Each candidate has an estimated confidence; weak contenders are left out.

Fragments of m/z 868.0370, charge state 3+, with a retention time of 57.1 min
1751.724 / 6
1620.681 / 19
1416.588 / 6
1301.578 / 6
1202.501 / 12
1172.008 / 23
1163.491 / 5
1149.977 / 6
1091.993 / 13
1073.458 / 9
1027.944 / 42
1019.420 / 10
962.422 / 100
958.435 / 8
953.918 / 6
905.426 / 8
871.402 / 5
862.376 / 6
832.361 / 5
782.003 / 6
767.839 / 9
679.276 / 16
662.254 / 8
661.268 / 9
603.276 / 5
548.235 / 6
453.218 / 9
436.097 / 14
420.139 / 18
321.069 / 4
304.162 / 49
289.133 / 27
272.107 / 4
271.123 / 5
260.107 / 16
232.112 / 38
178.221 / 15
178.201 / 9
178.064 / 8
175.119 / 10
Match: C[Carbamidomethyl]VC[Carbamidomethyl]KMPYEC[Carbamidomethyl]GPSLDVC[Carbamidomethyl]ARDER, 0.90
Modified residues: carbamidomethylation on C1, carbamidomethylation on C3, carbamidomethylation on C9 and carbamidomethylation on C16
Theoretical neutral mass: 2601.0903 Da
Matched intensity: 75%
Backbone bonds with an ion: 9 of 20
Precursor neutral mass: 2601.089 Da
Ions assigned: y1 at 175.119, a2 at 232.112, b2 at 260.107, int(C[Carbamidomethyl]K) at 289.133, y2 at 304.162, b3 at 420.139, y7 2+ at 453.218, b4 at 548.235, b5-H2O at 661.268, b5-NH3 at 662.254, b5 at 679.276, y13 2+ at 767.839, y14 2+ at 832.361, y7 at 905.426, y16-NH3 2+ at 953.918, y16 2+ at 962.422, y17-NH3 2+ at 1019.420, y17 2+ at 1027.944, y18 2+ at 1091.993, b19 2+ at 1149.977, y19-NH3 2+ at 1163.491, y19 2+ at 1172.008

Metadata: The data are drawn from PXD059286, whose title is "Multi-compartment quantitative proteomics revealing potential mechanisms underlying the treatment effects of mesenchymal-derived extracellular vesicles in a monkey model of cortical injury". Sample: Macaca mulatta. Digested with trypsin. MS2 spectra: HCD, acquired on Orbitrap Fusion Lumos.